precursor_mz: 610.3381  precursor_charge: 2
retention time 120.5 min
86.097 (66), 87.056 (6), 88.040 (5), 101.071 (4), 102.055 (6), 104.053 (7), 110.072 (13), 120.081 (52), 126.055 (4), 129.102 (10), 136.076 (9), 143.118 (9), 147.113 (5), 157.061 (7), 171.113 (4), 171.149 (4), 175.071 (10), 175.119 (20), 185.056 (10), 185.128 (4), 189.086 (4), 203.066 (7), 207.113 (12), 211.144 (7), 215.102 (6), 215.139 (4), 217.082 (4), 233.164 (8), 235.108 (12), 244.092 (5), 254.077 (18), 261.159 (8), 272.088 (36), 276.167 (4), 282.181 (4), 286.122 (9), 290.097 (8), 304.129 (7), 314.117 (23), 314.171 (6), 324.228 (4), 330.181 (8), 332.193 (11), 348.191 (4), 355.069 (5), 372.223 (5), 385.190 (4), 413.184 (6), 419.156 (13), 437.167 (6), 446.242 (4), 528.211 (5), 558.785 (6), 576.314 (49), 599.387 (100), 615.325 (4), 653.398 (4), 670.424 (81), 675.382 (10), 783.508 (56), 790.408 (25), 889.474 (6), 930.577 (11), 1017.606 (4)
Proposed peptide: DSSFLAPILTR (prob. 0.99)
Modified residues: none | Calculated monoisotopic mass: 1218.6608 Da | Precursor mass error: +0.7 ppm | Share of listed intensity explained: 65% | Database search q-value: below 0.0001 | Protein match: Mesoderm specific transcript (mest, A0A8C4I6P3) | Residues: 199-209 | Organism: Dicentrarchus labrax | Precursor neutral mass: 1218.662 Da | Stretches of unproven order: D1-S2, P7-L9
Fragment matches:
86.097 (66) = imm. L/I, 87.056 (6) = unknown, 88.040 (5) = a1+, 101.071 (4) = unknown, 102.055 (6) = unknown, 104.053 (7) = unknown, 110.072 (13) = unknown, 120.081 (52) = imm. F, 126.055 (4) = unknown, 129.102 (10) = unknown, 136.076 (9) = unknown, 143.118 (9) = unknown, 147.113 (5) = unknown, 157.061 (7) = unknown, 171.113 (4) = unknown, 171.149 (4) = unknown, 175.071 (10) = a2+, 175.119 (20) = y1+, 185.056 (10) = b2-H2O+, 185.128 (4) = internal LA, 189.086 (4) = unknown, 203.066 (7) = b2+, 207.113 (12) = internal SF-CO, 211.144 (7) = internal PI, 215.102 (6) = unknown, 215.139 (4) = internal LT, 217.082 (4) = unknown, 233.164 (8) = internal FL-CO, 235.108 (12) = internal SF, 244.092 (5) = unknown, 254.077 (18) = unknown, 261.159 (8) = internal FL, 272.088 (36) = b3-H2O+, 276.167 (4) = y2+, 282.181 (4) = internal LAP, 286.122 (9) = unknown, 290.097 (8) = b3+, 304.129 (7) = unknown, 314.117 (23) = unknown, 314.171 (6) = unknown, 324.228 (4) = internal PIL, 330.181 (8) = internal SFL-H2O, 332.193 (11) = unknown, 348.191 (4) = internal SFL, 355.069 (5) = unknown, 372.223 (5) = y3-NH3+, 385.190 (4) = unknown, 413.184 (6) = unknown, 419.156 (13) = b4-H2O+, 437.167 (6) = b4+, 446.242 (4) = unknown, 528.211 (5) = unknown, 558.785 (6) = unknown, 576.314 (49) = unknown, 599.387 (100) = y5+, 615.325 (4) = unknown, 653.398 (4) = y6-NH3+, 670.424 (81) = y6+, 675.382 (10) = unknown, 783.508 (56) = y7+, 790.408 (25) = unknown, 889.474 (6) = unknown, 930.577 (11) = y8+, 1017.606 (4) = y9+

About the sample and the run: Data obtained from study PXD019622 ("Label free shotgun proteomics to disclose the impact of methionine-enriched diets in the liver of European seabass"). Organism of origin: Dicentrarchus labrax. Experimental condition: material: liver; time: 85 days of feeding. The digestion used trypsin. Instrument used: Q Exactive.